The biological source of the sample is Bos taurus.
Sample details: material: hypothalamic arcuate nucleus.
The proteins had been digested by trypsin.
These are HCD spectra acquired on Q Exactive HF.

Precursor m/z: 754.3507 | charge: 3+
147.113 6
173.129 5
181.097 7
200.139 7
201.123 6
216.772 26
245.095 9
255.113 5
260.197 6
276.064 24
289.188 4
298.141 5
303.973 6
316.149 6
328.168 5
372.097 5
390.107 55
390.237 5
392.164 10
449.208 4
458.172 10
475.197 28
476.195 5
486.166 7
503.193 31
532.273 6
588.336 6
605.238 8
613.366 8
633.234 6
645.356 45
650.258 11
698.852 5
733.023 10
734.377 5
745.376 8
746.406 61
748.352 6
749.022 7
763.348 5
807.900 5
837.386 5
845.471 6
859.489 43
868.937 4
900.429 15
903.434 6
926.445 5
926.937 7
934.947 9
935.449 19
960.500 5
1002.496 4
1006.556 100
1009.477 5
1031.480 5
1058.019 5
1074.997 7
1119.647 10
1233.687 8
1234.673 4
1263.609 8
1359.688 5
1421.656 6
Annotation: y1 at 147.113, b2-CH4SO at 181.097, y2-H2O at 200.139, y2-NH3 at 201.123, b2 at 245.095, y3 at 289.188, DSL-H2O internal at 298.141, DSL internal at 316.149, b3-CH4SO at 328.168, b3 at 392.164, y5 at 532.273, y6 at 645.356, parent-CH4SO+++ at 733.023, parent-H2O+++ at 748.352, y16++ at 837.386, y8 at 845.471, y18-H2O++ at 926.445, y18-NH3++ at 926.937, y18++ at 935.449, y9 at 960.500, y12 at 1263.609
Best candidate: M[Oxidation]PFPVN[Deamidated]HGTSSEDSLLQDAAK
Assignment confidence: 0.70
Next best: MP[Oxidation]FPVN[Deamidated]HGTSSEDSLLQDAAK (0.25)
Protein match: Ubiquitin carboxyl-terminal hydrolase isozyme L1 (UCHL1, P23356)